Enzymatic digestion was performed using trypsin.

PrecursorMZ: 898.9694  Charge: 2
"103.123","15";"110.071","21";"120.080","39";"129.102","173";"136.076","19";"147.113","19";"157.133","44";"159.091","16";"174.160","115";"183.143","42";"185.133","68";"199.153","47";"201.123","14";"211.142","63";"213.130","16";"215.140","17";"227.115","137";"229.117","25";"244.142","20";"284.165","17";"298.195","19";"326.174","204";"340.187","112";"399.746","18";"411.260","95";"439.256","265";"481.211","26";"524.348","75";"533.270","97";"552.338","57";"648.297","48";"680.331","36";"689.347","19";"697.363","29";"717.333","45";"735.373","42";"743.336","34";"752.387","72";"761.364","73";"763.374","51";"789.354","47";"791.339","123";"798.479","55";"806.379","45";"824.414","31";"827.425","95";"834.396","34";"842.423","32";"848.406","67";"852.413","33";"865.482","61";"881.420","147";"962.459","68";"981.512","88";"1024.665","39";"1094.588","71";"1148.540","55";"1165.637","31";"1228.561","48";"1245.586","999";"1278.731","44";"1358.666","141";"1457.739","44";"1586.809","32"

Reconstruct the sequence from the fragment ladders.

Taking the precursor at m/z 898.9694 with its charge of 2+, we get a neutral mass of 1795.924 Da.

Reading the y ions from the C-terminus, with water plus a proton (19.018) as the start:
y ion 533.270: +514.252 = a gap (residues unknown)
y ion 648.297: +115.027 = D
y ion 761.364: +113.067 = L/I
y ion 848.406: +87.042 = S
y ion 962.459: +114.053 = N
y ion 1148.540: +186.081 = W
y ion 1245.586: +97.046 = P
y ion 1358.666: +113.080 = L/I
y ion 1457.739: +99.073 = V
Last y ion to MH+: 339.19 = a gap (residues unknown)

b series, read from the N-terminus, starting from a proton (1.007):
b2 211.142: +210.135 = maybe L/I + P; order not shown
b3 340.187: +129.045 = E
b4 439.256: +99.069 = V
b5 552.338: +113.082 = L/I

Combined: (210.135 Da)EVLPWNSLD(514.252 Da). These steps give only the mass of each gap. Each L may be isoleucine.

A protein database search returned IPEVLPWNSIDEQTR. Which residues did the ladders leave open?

210.135: IP, 210.137 by calculation
514.252: EQTR, 514.250 by calculation
Its calculated mass is 1795.910 Da, and the precursor gives 1795.924.

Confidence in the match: probable
Peaks accounted for:
mz,ion
533.27,y4
648.30,y5
761.36,y6
848.41,y7
962.46,y8
1148.54,y9
1245.59,y10
1358.67,y11
1457.74,y12
1586.81,y13
842.42,y14(2+)
211.14,b2
340.19,b3
439.26,b4
552.34,b5
1228.56,y10-NH3
411.26,a4
524.35,a5
201.12,internal-SI
229.12,internal-EV
326.17,internal-PEV
159.09,immonium W